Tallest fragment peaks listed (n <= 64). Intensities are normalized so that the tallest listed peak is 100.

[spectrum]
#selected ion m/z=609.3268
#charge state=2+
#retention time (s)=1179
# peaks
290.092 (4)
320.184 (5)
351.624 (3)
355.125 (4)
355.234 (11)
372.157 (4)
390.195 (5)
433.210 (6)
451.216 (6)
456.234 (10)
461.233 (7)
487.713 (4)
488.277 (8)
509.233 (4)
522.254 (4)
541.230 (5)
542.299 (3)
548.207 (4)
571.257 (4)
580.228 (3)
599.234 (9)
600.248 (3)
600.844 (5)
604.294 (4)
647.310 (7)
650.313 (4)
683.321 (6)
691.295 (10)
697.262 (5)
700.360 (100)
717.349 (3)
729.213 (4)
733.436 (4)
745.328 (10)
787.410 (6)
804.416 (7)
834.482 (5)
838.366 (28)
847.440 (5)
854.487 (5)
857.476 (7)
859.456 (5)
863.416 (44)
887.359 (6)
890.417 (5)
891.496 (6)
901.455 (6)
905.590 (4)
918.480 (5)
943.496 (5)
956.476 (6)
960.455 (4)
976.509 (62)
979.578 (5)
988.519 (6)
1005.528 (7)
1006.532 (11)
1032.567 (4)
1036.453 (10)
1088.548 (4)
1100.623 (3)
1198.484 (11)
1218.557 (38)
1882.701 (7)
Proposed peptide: LQLYPDAELR
Est. probability: 0.65
Measured neutral mass: 1216.639 Da
Peak assignments: 355.234: b3 | 488.277: y4 | 700.360: y6 | 863.416: y7 | 976.509: y8

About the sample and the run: Protease for the digest: trypsin. The data come from timsTOF Pro.